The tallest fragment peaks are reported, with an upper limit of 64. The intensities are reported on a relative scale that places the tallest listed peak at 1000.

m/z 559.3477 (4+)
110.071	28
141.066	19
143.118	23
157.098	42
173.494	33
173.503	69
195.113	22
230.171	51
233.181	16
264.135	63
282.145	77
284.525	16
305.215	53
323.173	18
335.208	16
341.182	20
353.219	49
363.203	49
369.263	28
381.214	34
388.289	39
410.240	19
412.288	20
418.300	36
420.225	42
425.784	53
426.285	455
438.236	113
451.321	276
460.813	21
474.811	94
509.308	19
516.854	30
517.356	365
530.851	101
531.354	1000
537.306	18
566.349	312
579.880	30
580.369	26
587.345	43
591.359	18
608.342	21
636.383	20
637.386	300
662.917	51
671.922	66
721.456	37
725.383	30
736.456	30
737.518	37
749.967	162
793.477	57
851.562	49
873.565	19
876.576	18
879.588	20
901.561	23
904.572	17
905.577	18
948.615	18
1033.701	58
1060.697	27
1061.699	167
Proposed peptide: (+304.21)-K(+304.21)NPLPPSVGVADK(+304.21) - 99%
Mods: a TMTpro tag on the N-terminus, a TMTpro tag on K1 and a TMTpro tag on K13
Mass error: +0.0 ppm
Explained intensity: 73%
Cleavages seen: 11 of 12
Protein match: SERPINE1 mRNA-binding protein 1 (Serbp1, Q9CY58)
Position in protein: 79-91
Species: Mus musculus
Measured neutral mass: 2233.362 Da
Peaks accounted for: 157.098 = int(VG) | 195.113 = int(PP) | 264.135 = int(PPS-H2O) | 282.145 = int(PPS) | 305.215 = tag ion | 341.182 = int(PSVG) | 369.263 = b1++ | 381.214 = int(PPSV) | 426.285 = b2++ | 438.236 = int(PPSVG) | 451.321 = y1+ | 474.811 = b3++ | 531.354 = b4++ | 537.306 = int(PPSVGV) | 566.349 = y2+ | 579.880 = b5++ | 587.345 = y9++ | 637.386 = y3+ | 662.917 = b7-H2O++ | 671.922 = b7++ | 721.456 = b8++ | 736.456 = y4+ | 737.518 = b1+ | 749.967 = b9++ | 793.477 = y5+ | 851.562 = b2+ | 948.615 = b3+ | 1033.701 = a4+ | 1061.699 = b4+

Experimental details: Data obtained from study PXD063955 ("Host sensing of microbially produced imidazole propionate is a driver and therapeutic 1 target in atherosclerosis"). Source organism: Mus musculus. The digestion used trypsin. Acquisition details: instrument Orbitrap Fusion, fragmentation HCD.